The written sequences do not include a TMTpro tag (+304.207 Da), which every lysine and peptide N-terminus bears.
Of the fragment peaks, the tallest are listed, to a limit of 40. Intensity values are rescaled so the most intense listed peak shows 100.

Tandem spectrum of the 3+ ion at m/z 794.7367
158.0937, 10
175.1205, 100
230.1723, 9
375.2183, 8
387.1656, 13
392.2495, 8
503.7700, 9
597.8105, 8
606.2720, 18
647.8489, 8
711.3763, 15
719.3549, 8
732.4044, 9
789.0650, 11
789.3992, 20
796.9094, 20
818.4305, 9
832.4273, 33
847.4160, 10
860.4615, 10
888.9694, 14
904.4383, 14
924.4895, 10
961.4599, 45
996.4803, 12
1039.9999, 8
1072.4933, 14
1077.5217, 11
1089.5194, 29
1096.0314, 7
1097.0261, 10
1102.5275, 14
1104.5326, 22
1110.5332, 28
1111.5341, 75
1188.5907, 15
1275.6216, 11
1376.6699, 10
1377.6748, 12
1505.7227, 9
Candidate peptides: {"SGGSRQETSVQGGGALAMNDR": "99%"}
Molecular formula: C88[13C]7H161N31[15N]2O36S
Theoretical neutral mass: 2381.1678 Da
Mass error: +8.6 ppm
Share of listed intensity explained: 71%
Cleavages seen: 15 of 20
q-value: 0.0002
Order not fixed by the main ion series: G2-R5, M18-D20
Peak identities: y1-NH3 = 158.0937 | y1 = 175.1205 | b5 2+ = 375.2183 | y3-NH3 = 387.1656 | b1 = 392.2495 | b7 2+ = 503.7700 | b9 2+ = 597.8105 | y5 = 606.2720 | b11 2+ = 711.3763 | y6 = 719.3549 | b5-NH3 = 732.4044 | precursor-NH3 3+ = 789.0650 | precursor-NH3 3+ 13C = 789.3992 | b14 2+ = 796.9094 | b15 2+ = 832.4273 | y8 = 847.4160 | b6-NH3 = 860.4615 | b16 2+ = 888.9694 | y9 = 904.4383 | b17 2+ = 924.4895 | y10 = 961.4599 | y11-NH3 = 1072.4933 | y11 = 1089.5194 | b20-NH3 2+ = 1096.0314 | y12 = 1188.5907 | y13 = 1275.6216 | y14 = 1376.6699 | y14 13C = 1377.6748 | y15 = 1505.7227

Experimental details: The analysed material came from Mus musculus. The peptides result from digestion with trypsin. These are HCD spectra acquired on Orbitrap Exploris 480.